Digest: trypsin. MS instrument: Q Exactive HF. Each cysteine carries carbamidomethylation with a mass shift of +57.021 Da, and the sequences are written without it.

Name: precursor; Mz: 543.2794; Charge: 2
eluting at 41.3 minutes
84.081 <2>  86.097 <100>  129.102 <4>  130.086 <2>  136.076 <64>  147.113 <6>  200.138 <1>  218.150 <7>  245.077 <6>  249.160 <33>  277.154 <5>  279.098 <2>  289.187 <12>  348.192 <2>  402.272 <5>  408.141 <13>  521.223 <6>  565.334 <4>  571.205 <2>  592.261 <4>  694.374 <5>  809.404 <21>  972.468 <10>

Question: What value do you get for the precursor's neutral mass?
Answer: 1084.544 Da = 2 × (m/z − 1.00728).

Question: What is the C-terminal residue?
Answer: That is lysine (K).

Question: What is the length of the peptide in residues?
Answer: 9 residues in total.

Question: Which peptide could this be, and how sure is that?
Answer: IYDEYLAAK - 0.99

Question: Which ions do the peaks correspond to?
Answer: L/I immonium 86.10, Y immonium 136.08, a2 249.16, y7 809.40, int(YDE) 408.14, y3 289.19, y8 972.47, y2 218.15, int(DE) 245.08, b4 521.22, y1 147.11, y6 694.37, b2 277.15, y4 402.27, y5 565.33, y1-H2O 129.10, K-NH3 immonium 84.08, int(YD) 279.10, y1-NH3 130.09, int(YDEY) 571.21, int(YLA) 348.19, y2-H2O 200.14

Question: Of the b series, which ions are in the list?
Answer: b2 and b4.

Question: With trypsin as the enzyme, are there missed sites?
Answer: No site was missed.